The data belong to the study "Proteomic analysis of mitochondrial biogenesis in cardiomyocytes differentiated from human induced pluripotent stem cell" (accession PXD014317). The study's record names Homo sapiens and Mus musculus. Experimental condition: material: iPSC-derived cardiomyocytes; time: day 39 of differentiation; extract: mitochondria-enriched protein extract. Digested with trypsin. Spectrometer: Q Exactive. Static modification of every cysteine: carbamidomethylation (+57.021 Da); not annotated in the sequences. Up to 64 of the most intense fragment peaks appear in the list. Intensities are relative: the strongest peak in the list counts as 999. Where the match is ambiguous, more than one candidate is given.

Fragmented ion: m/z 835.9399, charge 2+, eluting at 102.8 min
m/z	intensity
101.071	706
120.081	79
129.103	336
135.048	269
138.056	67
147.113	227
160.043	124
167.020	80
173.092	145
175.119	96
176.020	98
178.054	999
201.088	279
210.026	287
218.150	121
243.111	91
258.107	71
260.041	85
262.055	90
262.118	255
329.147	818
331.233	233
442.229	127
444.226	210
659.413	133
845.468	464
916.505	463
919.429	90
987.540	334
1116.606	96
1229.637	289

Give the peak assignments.
147.113 -> y1, 218.150 -> y2, 331.233 -> y3, 659.413 -> y7, 845.468 -> y9, 916.505 -> y10, 987.540 -> y11, 1229.637 -> y13, 201.088 -> b2, 329.147 -> b3, 442.229 -> b4, 129.103 -> y1-H2O, 173.092 -> a2, 243.111 -> int. NQ, 258.107 -> int. EQ, 101.071 -> Q immonium

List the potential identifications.
AEQINQAAGEASAVLAK [confident, 99%]

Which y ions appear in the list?
y1, y2, y3, y7, y9, y10, y11 and y13.

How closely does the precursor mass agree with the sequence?
Calc. m/z 835.9390, error +1.0 ppm.

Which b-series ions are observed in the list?
b2, b3 and b4.

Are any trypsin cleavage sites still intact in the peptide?
Zero.